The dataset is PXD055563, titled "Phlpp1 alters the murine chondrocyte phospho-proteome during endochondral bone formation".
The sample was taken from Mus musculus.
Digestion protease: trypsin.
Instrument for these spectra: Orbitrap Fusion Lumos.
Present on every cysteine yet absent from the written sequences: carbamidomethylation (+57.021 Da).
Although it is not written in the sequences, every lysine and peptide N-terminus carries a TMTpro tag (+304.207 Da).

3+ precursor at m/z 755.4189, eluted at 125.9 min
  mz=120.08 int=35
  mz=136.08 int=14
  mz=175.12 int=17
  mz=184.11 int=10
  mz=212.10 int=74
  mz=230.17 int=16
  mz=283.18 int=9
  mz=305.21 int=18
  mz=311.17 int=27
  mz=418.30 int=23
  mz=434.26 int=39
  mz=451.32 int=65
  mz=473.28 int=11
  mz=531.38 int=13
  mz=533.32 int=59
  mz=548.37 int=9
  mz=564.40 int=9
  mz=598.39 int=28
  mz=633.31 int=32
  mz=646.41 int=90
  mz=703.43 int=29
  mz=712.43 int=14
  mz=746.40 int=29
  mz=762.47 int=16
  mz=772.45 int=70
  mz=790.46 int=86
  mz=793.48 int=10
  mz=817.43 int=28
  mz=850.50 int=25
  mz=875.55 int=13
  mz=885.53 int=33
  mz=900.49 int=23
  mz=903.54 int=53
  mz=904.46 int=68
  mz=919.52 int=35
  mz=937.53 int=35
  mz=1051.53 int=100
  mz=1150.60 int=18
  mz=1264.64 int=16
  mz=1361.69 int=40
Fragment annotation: 175.12 (y1) | 473.28 (y4) | 633.31 (y5) | 746.40 (y6) | 817.43 (y7) | 904.46 (y8) | 1051.53 (y9) | 1150.60 (y10) | 1264.64 (y11) | 1361.69 (y12) | 434.26 (b1) | 533.32 (b2) | 646.41 (b3) | 703.43 (b4) | 790.46 (b5) | 903.54 (b6) | 772.45 (b5-H2O) | 885.53 (b6-H2O) | 762.47 (a5) | 875.55 (a6) | 184.11 (int. PN-CO) | 212.10 (int. PN) | 311.17 (int. PNV) | 120.08 (immonium F) | 305.21 (whole tag)
Sequence: EVLGSLPNVFSALCLNAR
Assignment confidence: 0.99
Molecular formula: C94[13C]7H167N25[15N]2O29S
Precursor mass error: +1.3 ppm
Intensity explained: 76%
Cleavages seen: 15 of 17
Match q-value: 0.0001
From protein: E3 ubiquitin-protein ligase HUWE1 (Huwe1, Q7TMY8)
Location: 599-616
Taxon: Mus musculus
Observed mass: 2263.235 Da
Residues the ladder does not order: L15-A17
Likely co-fragmented peptide: LLDFGSLSNLQVTQPTVGMNFK, charge 4, m/z 755.17; its peaks: 451.32 (y1) | 531.38 (b2) | 598.39 (y2) | 712.43 (y3) | 793.48 (b4) | 850.50 (b5) | 900.49 (y5) | 937.53 (b6)